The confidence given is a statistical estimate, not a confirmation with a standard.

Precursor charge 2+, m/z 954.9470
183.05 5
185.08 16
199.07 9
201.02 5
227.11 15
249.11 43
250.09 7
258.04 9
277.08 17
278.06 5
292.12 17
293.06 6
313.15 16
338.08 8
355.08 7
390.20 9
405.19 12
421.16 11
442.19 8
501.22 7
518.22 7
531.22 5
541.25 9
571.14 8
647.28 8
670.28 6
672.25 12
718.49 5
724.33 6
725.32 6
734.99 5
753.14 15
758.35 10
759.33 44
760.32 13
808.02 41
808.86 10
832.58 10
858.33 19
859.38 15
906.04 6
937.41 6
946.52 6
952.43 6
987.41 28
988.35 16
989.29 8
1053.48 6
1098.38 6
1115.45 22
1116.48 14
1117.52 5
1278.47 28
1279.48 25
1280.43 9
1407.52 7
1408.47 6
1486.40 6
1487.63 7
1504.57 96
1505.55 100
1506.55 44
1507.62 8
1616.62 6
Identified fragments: 185.08 [y1], 313.15 [y2], 442.19 [y3], 571.14 [y4], 672.25 [y5], 759.33 [y6], 858.33 [y7], 987.41 [y8], 1115.45 [y9], 1278.47 [y10], 1407.52 [y11], 1504.57 [y12], 277.08 [b2], 405.19 [b3], 1098.38 [y9-NH3], 1487.63 [y12-NH3], 808.02 [y13-H2O++], 249.11 [a2], 760.32 [y6 M+1], 988.35 [y8 M+1], 1116.48 [y9 M+1], 1279.48 [y10 M+1], 1408.47 [y11 M+1], 1505.55 [y12 M+1]
Possible sequences: {"LYQPEYQEVSTEEQR(+10)": "very high"}
Mods: a heavy SILAC label on R15 | Monoisotopic mass: 1907.8777 Da | Bonds covered: 13 of 14 | Measured neutral mass: 1907.879 Da | Order taken from the database: L1-Y2

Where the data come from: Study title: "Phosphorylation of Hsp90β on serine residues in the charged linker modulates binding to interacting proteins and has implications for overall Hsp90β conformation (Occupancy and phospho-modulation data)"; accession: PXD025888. Material from Homo sapiens was analysed. Tandem mass spectra were obtained on Orbitrap Fusion. MS2 resolution: low (0.5 m/z tolerance).